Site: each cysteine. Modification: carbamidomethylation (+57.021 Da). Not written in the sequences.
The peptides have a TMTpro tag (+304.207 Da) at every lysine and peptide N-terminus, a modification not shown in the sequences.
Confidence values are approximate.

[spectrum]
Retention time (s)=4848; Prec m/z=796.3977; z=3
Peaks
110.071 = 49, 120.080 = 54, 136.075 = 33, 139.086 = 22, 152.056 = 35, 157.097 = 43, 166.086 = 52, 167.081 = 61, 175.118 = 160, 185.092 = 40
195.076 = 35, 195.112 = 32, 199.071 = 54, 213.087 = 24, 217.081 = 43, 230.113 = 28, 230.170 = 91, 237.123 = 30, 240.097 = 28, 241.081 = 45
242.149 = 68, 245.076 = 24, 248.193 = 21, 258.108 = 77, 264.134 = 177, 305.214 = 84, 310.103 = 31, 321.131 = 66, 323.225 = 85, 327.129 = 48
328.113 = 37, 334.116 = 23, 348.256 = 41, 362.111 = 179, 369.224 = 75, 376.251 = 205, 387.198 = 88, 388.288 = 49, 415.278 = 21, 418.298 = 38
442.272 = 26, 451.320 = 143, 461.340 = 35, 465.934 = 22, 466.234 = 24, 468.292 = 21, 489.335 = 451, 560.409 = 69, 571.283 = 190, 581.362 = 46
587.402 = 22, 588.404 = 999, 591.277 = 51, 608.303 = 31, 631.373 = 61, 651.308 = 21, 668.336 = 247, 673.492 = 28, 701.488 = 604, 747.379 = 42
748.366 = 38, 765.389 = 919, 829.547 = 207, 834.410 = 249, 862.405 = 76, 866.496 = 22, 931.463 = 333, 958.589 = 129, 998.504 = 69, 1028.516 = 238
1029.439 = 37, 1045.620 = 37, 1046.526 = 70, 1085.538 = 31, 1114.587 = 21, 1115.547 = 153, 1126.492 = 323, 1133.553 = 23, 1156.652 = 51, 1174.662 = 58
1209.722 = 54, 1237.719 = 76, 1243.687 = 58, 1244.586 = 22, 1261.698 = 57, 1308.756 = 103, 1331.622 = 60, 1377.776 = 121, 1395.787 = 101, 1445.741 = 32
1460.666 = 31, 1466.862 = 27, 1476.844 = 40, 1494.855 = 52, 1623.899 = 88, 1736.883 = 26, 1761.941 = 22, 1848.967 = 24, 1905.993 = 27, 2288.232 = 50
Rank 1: ALVIQESESPPS[+79.9663]PPPSPDR
Match confidence: 0.99
Also possible: none in contention
Modified residues: phosphorylation on S12 | Calculated monoisotopic mass: 2386.1742 Da | Explained intensity: 72% | Protein's organism: Mus musculus
Interpreted peaks: 175.118 (y1+) | 387.198 (y3+) | 571.283 (y5+) | 668.336 (y6+) | 765.389 (y7+) | 1029.439 (y9+) | 1126.492 (y10+) | 376.251 (b1+) | 489.335 (b2+) | 588.404 (b3+) | 701.488 (b4+) | 829.547 (b5+) | 958.589 (b6+) | 1045.620 (b7+) | 1174.662 (b8+) | 1261.698 (b9+) | 651.308 (y6-NH3+) | 747.379 (y7-H2O+) | 748.366 (y7-NH3+) | 834.410 (y8-H3PO4+) | 931.463 (y9-H3PO4+) | 466.234 (y9-H3PO4++) | 1028.516 (y10-H3PO4+) | 1115.547 (y11-H3PO4+) | 1244.586 (y12-H3PO4+) | 1331.622 (y13-H3PO4+) | 1460.666 (y14-H3PO4+) | 1156.652 (b8-H2O+) | 1243.687 (b9-H2O+) | 348.256 (a1+) | 461.340 (a2+) | 560.409 (a3+) | 673.492 (a4+) | 157.097 (internal-SP-CO) | 167.081 (internal-SP-H2O) | 185.092 (internal-SP) | 195.112 (internal-PP) | 199.071 (internal-ES-H2O) | 213.087 (internal-PD) | 217.081 (internal-ES) | 230.113 (internal-QE-CO) | 240.097 (internal-QE-H2O) | 242.149 (internal-IQ) | 258.108 (internal-QE) | 362.111 (internal-PPS[+79.9663]) | 591.277 (internal-PPPSPD) | 305.214 (whole tag)

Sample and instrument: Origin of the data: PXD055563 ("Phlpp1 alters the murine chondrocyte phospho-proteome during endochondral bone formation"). The sample under study is from Mus musculus. The sample: material: chondrocytes; extract: phosphopeptide enriched (Fe-NTA); fraction: 05. Enzymatic digestion was performed using trypsin. Mass spectrometer used: Orbitrap Fusion Lumos.